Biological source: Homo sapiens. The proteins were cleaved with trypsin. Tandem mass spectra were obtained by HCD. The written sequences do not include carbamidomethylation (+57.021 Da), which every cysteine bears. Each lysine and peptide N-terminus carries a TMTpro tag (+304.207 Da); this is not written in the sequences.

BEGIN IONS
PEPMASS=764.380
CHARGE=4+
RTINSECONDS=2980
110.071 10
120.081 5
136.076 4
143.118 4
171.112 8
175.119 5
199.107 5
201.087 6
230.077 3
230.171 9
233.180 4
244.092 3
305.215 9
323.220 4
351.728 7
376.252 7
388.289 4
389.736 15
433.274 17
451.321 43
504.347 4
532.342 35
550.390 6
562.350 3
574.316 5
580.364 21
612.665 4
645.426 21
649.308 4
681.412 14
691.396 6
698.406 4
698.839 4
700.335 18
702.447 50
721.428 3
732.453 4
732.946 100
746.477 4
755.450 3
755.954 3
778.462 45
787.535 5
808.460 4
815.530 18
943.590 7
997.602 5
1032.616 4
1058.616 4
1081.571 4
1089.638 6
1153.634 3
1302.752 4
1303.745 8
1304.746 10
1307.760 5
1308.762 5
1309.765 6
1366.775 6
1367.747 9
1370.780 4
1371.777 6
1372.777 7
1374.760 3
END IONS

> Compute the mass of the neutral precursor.
3053.491 Da; that is (m/z − 1.00728) times 4.

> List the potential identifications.
GAVLGLQDGGDNDDAAEASSEPTEK - 99%

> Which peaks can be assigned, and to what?
m/z 143.118: internal AV-CO
m/z 171.112: internal AV
m/z 199.107: internal PT
m/z 201.087: internal AE
m/z 230.077: internal DN
m/z 244.092: internal QD
m/z 305.215: cleaved tag
m/z 389.736: y4(2+)
m/z 433.274: b2
m/z 451.321: y1
m/z 504.347: a3
m/z 532.342: b3
m/z 562.350: y2-H2O
m/z 580.364: y2
m/z 645.426: b4
m/z 681.412: y3
m/z 702.447: b5
m/z 778.462: y4
m/z 787.535: a6
m/z 815.530: b6
m/z 943.590: b7
m/z 1058.616: b8
m/z 1081.571: y7

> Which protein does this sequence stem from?
Protein phosphatase Slingshot homolog 3 (SSH3, Q8TE77), residues 43 to 67.

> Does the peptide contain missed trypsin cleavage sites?
None present.

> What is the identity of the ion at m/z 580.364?
m/z 580.364 is y2: the last 2 residues (EK), charge 1+.

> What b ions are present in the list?
b2, b3, b4, b5, b6, b7 and b8.